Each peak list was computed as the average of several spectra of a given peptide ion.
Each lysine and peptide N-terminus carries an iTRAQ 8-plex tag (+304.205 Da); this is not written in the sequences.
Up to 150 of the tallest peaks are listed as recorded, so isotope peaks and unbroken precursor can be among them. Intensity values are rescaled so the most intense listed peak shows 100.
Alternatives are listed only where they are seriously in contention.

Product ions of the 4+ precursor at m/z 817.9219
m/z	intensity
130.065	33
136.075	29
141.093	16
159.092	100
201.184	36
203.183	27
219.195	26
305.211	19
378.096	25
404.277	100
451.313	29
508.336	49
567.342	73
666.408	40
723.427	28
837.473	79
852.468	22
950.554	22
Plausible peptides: {"VYVGNLSWGVDDM[Oxidation]ALESLFSEQGK": "tentative", "VYVGNLSW[Oxidation]GVDDMALESLFSEQGK": "doubtful"}
Too few site-determining ions to place the modification firmly.
Taxon: Arabidopsis thaliana
What each peak is for the leading candidate:
404.277,b1
159.092,imm W
837.473,b5
567.342,b2
508.336,y2
666.408,b3
451.313,y1
136.075,imm Y
723.427,b4
378.096,internal DDM[Oxidation]
950.554,b6
852.468,y5
305.211,cleaved tag

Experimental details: Species: Arabidopsis thaliana. The fragmentation method was HCD.